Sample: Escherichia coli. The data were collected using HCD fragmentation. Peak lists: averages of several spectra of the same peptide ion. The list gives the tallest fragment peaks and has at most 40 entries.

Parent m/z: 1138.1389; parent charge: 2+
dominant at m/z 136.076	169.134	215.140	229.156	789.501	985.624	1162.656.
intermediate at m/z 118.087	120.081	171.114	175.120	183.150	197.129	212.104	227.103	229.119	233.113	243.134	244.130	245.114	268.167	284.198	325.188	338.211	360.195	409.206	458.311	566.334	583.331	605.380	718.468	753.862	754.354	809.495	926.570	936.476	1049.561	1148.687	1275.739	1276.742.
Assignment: VALMM[+15.9949]PNLLQYPVALFGILR
Estimated confidence: 60%
Next best: VALM[+15.9949]MPNLLQYPVALFGILR (35%)
Peak identities for the leading candidate: y1 +R 175.120 | y4 +GIL 458.311 | y5 +F 605.380 | y6 +L 718.468 | y7 +A 789.501 | y9 +PV 985.624 | y10 +Y 1148.687 | y11 +Q 1276.742 | b2 +VA 171.114 | b3 +L 284.198 | y10-NH3++ 566.334 | PV-CO internal 169.134 | PV internal 197.129 | PN internal 212.104 | PVA internal 268.167 | PNL internal 325.188 | YPV internal 360.195 | F immonium 120.081 | Y immonium 136.076